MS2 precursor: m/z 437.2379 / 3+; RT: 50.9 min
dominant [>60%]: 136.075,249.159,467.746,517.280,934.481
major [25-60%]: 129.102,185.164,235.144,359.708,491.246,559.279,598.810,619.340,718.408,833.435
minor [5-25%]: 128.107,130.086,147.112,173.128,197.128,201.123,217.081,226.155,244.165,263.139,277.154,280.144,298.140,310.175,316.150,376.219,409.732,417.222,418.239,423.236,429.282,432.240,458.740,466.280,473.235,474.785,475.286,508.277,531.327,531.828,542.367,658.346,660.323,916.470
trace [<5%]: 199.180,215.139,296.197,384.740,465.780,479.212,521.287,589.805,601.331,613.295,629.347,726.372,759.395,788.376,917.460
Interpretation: LYVTDVKDTQK (99%)
Elemental formula: C58H96N14O20; Theoretical neutral mass: 1308.6925 Da; Mass error: -0.5 ppm; Explained intensity: 77%; Backbone bonds with an ion: 9 of 10; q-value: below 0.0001; Neutral mass: 1308.692 Da; Order taken from the database: T9-Q10
Identified fragments: 147.112 y1, 491.246 y4, 619.340 y5, 310.175 y5++, 718.408 y6, 359.708 y6++, 833.435 y7, 417.222 y7++, 517.280 y9++, 598.810 y10++, 277.154 b2, 376.219 b3, 934.481 b8, 467.746 b8++, 129.102 y1-H2O, 130.086 y1-NH3, 473.235 y4-H2O, 601.331 y5-H2O, 508.277 y9-H2O++, 589.805 y10-H2O++, 916.470 b8-H2O, 917.460 b8-NH3, 458.740 b8-H2O++, 249.159 a2, 173.128 internal-VT-CO, 201.123 internal-VT, 217.081 internal-TD, 235.144 internal-YV-CO, 263.139 internal-YV, 298.140 internal-VTD-H2O, 316.150 internal-VTD, 479.212 internal-YVTD, 136.075 imm Y

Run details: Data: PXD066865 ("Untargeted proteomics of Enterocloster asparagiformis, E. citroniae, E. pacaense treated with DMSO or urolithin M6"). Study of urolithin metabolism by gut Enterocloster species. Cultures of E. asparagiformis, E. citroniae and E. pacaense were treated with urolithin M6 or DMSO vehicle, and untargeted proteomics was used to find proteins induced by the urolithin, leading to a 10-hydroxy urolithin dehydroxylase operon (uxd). Recorded for this sample: material: cell lysate; treatment: vehicle (DMSO); time: 4 h. Digestion protease: trypsin. Instrument used: Orbitrap Fusion.